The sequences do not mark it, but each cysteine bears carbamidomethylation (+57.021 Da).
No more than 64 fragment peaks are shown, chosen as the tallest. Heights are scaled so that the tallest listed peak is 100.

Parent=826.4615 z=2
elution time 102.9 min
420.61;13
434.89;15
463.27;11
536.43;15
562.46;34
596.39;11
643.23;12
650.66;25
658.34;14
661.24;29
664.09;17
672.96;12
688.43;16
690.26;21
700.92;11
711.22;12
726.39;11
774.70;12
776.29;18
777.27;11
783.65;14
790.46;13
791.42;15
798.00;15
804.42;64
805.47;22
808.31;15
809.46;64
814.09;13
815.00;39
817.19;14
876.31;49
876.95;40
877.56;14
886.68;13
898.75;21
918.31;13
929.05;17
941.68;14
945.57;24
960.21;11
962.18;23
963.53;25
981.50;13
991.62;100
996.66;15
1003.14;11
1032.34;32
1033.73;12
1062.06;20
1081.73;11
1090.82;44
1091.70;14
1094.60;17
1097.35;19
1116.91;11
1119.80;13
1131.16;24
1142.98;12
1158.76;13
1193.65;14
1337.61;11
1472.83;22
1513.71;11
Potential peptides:
  AYDLVVDWPVTLVR[+6.0201] (near certain)
Modifications: a heavy SILAC label on R14
Calculated mass: 1650.9077 Da
Error: +0.5 ppm
Matched intensity: 28%
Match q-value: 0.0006
Taxon: Mus musculus
Precursor neutral mass: 1650.908 Da
Interpreted peaks:
m/z 690.26: y6+
m/z 876.31: y7+
m/z 991.62: y8+
m/z 1090.82: y9+
m/z 463.27: b4+
m/z 562.46: b5+
m/z 661.24: b6+
m/z 776.29: b7+
m/z 962.18: b8+
m/z 643.23: b6-H2O+
m/z 777.27: b7+ 13C
m/z 1091.70: y9+ 13C

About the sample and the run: Sample species: Mus musculus. Experimental condition: strain: TtT/GF; material: cultured cells; silac mix: vehicle (light) and TGFβ (heavy); fraction: fraction 3. Proteins were cut into peptides with trypsin. MS used: LTQ Orbitrap. Fragment tolerance: 0.5 m/z.